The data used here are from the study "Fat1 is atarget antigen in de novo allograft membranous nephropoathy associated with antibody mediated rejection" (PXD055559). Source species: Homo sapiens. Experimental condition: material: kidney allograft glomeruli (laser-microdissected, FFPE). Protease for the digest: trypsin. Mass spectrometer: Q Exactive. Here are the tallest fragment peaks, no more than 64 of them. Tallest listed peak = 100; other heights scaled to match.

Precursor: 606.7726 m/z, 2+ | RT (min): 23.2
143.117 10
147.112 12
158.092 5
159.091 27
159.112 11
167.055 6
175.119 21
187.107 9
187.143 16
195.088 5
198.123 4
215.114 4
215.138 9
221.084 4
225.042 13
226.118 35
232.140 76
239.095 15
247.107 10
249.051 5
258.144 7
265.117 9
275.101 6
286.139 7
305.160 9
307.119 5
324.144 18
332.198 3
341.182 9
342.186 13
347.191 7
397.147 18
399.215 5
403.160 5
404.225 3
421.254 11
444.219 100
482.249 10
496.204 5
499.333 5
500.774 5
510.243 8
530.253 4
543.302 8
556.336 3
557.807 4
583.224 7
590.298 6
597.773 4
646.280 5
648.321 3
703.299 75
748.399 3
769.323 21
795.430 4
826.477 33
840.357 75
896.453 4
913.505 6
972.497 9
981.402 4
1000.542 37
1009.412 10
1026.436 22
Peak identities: 175.119 y1+ +R, 232.140 y2+ +G, 444.219 y4+ +PN[Deamidated], 646.280 y6+ +SD, 703.299 y7+ +G, 840.357 y8+ +H, 1026.436 y9+ +W, 187.107 b2+ +SV, 510.243 b4+ +WH, 769.323 b7+ +GSD, 981.402 b9+ +PN[Deamidated], 158.092 y1-NH3+, 215.114 y2-NH3+, 1009.412 y9-NH3+, 159.112 a2+, 482.249 a4+, 597.773 precursor-H2O++, 195.088 HG internal, 324.144 WH internal, 397.147 HGSD internal, 159.091 immonium W
Top hit: SVWHGSDPN[Deamidated]GR (99%)
PTMs: deamidation on N9; Monoisotopic mass: 1211.5319 Da; Species: Homo sapiens; Precursor neutral mass: 1211.531 Da; Residues whose order the peaks leave open: S1-V2, S6-D7, P8-N9